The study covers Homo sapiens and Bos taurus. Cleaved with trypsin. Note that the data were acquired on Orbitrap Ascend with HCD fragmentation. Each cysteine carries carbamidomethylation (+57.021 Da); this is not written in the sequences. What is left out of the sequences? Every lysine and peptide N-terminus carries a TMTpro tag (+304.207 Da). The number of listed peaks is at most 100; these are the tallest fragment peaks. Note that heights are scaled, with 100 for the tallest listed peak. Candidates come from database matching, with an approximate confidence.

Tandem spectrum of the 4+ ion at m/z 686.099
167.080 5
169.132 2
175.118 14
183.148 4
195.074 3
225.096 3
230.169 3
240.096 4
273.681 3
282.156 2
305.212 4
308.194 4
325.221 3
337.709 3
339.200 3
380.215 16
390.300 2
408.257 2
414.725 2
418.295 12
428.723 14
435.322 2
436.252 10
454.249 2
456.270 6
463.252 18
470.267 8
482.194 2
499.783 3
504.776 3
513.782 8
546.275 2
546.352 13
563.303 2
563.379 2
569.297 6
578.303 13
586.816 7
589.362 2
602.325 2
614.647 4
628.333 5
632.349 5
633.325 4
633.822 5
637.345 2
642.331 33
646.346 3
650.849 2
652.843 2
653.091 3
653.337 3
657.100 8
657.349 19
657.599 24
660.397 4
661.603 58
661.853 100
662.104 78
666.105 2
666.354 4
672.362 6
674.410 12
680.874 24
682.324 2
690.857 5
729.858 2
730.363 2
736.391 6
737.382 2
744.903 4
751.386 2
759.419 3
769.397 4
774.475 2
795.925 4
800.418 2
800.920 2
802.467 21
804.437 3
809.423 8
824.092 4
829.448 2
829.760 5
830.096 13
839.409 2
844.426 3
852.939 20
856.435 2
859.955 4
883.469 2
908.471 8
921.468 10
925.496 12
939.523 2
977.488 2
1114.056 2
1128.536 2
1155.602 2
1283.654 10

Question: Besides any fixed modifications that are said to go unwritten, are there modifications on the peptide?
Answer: Reportable modification: yes; phosphorylation on S14.

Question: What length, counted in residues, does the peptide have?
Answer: 20 residues long.

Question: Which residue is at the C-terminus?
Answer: R, arginine.

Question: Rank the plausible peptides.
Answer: LQQQHSEQPPLQPS[Phospho]PVMTRR, 0.99

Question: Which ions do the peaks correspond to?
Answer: y1 (175.118) | y4 (563.303) | y4 2+ (282.156) | y6 (759.419) | y6 2+ (380.215) | y12 2+ (729.858) | b1 (418.295) | b2 (546.352) | b3 (674.410) | b4 (802.467) | b5 (939.523) | b5 2+ (470.267) | b6 2+ (513.782) | b7 (1155.602) | b7 2+ (578.303) | b8 (1283.654) | b8 2+ (642.331) | b9 2+ (690.857) | b11 2+ (795.925) | b12 2+ (859.955) | b13 2+ (908.471) | y4-NH3 (546.275) | y7-H3PO4 2+ (414.725) | y8-H3PO4 (925.496) | y8-H3PO4 2+ (463.252) | y11-H3PO4 2+ (632.349) | y12-H3PO4 2+ (680.874) | y13-H3PO4 2+ (744.903) | y14-H3PO4 2+ (809.423) | y15-H3PO4 2+ (852.939) | y16-H3PO4 2+ (921.468) | b6-H2O 2+ (504.776) | b7-H2O 2+ (569.297) | b8-H2O 2+ (633.325) | b8-NH3 2+ (633.822) | a1 (390.300) | a4 (774.475) | p-H3PO4 4+ (661.603) | internal-HS (225.096) | internal-PPL (308.194) | internal-PLQ (339.200) | internal-QPPL (436.252) | internal-QHSE (482.194) | tag ion (305.212) | p-H3PO4 4+ 13C (661.853) | p-H3PO4 4+ 13C2 (662.104) | y12 2+ 13C (730.363)

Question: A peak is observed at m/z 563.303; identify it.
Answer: The m/z 563.303 peak is y4, meaning the last 4 residues (MTRR), charge 1+.

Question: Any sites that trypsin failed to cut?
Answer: Total missed: 1 (after R19).

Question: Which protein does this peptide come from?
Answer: Torsin-1A-interacting protein 1 (TOR1AIP1, Q5JTV8, Homo sapiens), residues 130 to 149.